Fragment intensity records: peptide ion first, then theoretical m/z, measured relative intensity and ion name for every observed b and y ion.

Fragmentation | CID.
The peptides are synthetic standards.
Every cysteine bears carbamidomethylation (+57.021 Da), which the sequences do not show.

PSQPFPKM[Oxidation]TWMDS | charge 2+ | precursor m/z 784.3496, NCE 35
[221.0768,1] = y2, [313.1506,22] = b3, [352.1173,6] = y3, [410.2034,6] = b4, [465.2311,2] = b8^2+,
[506.2173,3] = y8^2+, [515.7549,2] = b9^2+, [538.1966,9] = y4, [557.2719,35] = b5, [579.7515,7] = y9^2+,
[608.7946,10] = b10^2+, [628.2780,13] = y10^2+, [639.2443,8] = y5, [654.3246,27] = b6, [674.3149,29] = b11^2+,
[692.3073,16] = y11^2+, [731.8283,100] = b12^2+, [735.8232,6] = y12^2+, [914.3746,3] = y7, [929.4550,7] = b8,
[1011.4274,49] = y8, [1030.5027,8] = b9, [1158.4958,4] = y9, [1216.5819,16] = b10, [1255.5486,61] = y10,
[1347.6224,7] = b11, [1470.6392,2] = y12

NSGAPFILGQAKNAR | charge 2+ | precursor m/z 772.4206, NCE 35
[246.1561,1] = y2, [259.1037,7] = b3, [330.1408,6] = b4, [360.1990,5] = y3, [372.7092,1] = y7^2+,
[427.1936,1] = b5, [429.2512,1] = y8^2+, [485.7932,5] = y9^2+, [488.2939,6] = y4, [559.3275,11] = y10^2+,
[559.3311,11] = y5, [574.2620,2] = b6, [592.8248,1] = b12^2+, [607.8538,100] = y11^2+, [643.3724,11] = y12^2+,
[671.8831,12] = y13^2+, [685.3647,1] = b14^2+, [687.3461,10] = b7, [687.3896,10] = y6, [715.3992,11] = y14^2+,
[744.4111,55] = y7, [800.4301,3] = b8, [857.4516,44] = b9, [857.4952,44] = y8, [970.5792,14] = y9,
[985.5101,2] = b10, [1056.5472,2] = b11, [1117.6477,4] = y10, [1184.6422,1] = b12, [1214.7004,53] = y11,
[1285.7375,1] = y12, [1298.6852,1] = b13, [1342.7590,1] = y13, [1369.7223,2] = b14, [1429.7910,1] = y14

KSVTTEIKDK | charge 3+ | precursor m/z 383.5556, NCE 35
[147.1128,12] = y1, [158.1050,2] = b3^2+, [216.1343,3] = b2, [252.1630,49] = y4^2+, [259.1526,6] = b5^2+,
[262.1397,9] = y2, [315.2027,8] = b3, [316.6843,8] = y5^2+, [323.6740,8] = b6^2+, [380.2160,1] = b7^2+,
[390.2347,11] = y3, [416.2504,6] = b4, [417.7320,17] = y7^2+, [444.2635,17] = b8^2+, [467.2662,18] = y8^2+,
[501.7769,38] = b9^2+, [503.3188,16] = y4, [510.7822,100] = y9^2+, [517.2980,22] = b5, [632.3614,5] = y5,
[646.3406,11] = b6, [733.4091,5] = y6, [759.4247,2] = b7, [834.4567,7] = y7, [887.5197,1] = b8,
[933.5251,1] = y8

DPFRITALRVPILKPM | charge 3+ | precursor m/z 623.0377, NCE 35
[213.0870,1] = b2, [244.6487,1] = y4^2+, [247.1111,15] = y2, [301.1907,1] = y5^2+, [315.1739,1] = b5^2+,
[349.7171,1] = y6^2+, [360.1554,1] = b3, [375.2061,1] = y3, [401.2163,1] = b7^2+, [477.3019,1] = y8^2+,
[488.2901,1] = y4, [516.2565,1] = b4, [533.8439,1] = y9^2+, [535.8089,2] = b9^2+, [569.3625,1] = y10^2+,
[585.3431,100] = b10^2+, [601.3742,1] = y5, [629.3406,1] = b5, [633.8695,1] = b11^2+, [676.4283,1] = y12^2+,
[690.4115,3] = b12^2+, [698.4269,1] = y6, [730.3882,1] = b6, [746.9536,5] = b13^2+, [754.4789,9] = y13^2+,
[797.4954,1] = y7, [801.4254,1] = b7, [811.0010,38] = b14^2+, [828.0131,1] = y14^2+, [859.5274,1] = b15^2+,
[876.5395,1] = y15^2+, [914.5094,1] = b8, [953.5965,1] = y8, [1169.6790,1] = b10

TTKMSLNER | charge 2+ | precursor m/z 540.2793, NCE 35
[175.1190,6] = y1, [203.1026,3] = b2, [266.1479,1] = y4^2+, [275.1387,1] = b5^2+, [304.1616,2] = y2,
[331.1976,6] = b3, [375.1842,1] = y6^2+, [388.7022,1] = b7^2+, [418.2045,12] = y3, [439.2317,100] = y7^2+,
[453.2235,1] = b8^2+, [462.2381,20] = b4, [489.7555,16] = y8^2+, [531.2885,41] = y4, [549.2701,2] = b5,
[618.3206,60] = y5, [662.3542,3] = b6, [749.3610,84] = y6, [776.3971,1] = b7, [877.4560,17] = y7,
[905.4397,3] = b8, [978.5037,1] = y8

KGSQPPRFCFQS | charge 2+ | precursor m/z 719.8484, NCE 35
[234.1084,1] = y2, [273.1557,1] = b3, [298.1635,1] = b6^2+, [376.2141,1] = b7^2+, [381.1768,1] = y3,
[401.2143,3] = b4, [422.6922,1] = y6^2+, [449.7483,1] = b8^2+, [471.2185,1] = y7^2+, [498.2671,2] = b5,
[519.7449,6] = y8^2+, [529.7637,2] = b9^2+, [541.2075,1] = y4, [595.3198,4] = b6, [603.2979,9] = b10^2+,
[627.2902,3] = y10^2+, [667.3271,100] = b11^2+, [688.2759,7] = y5, [751.4210,2] = b7, [844.3770,5] = y6,
[898.4894,3] = b8, [941.4298,11] = y7, [1038.4825,70] = y8, [1058.5200,1] = b9, [1166.5411,4] = y9,
[1205.5884,6] = b10, [1253.5731,4] = y10, [1310.5946,22] = y11

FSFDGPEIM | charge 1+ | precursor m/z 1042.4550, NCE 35
[382.1761,1] = b3, [392.1850,1] = y3, [489.2377,15] = y4, [497.2031,3] = b4, [546.2592,21] = y5,
[554.2245,2] = b5, [651.2773,1] = b6, [661.2861,11] = y6, [780.3199,16] = b7, [808.3546,19] = y7,
[893.4039,100] = b8, [895.3866,2] = y8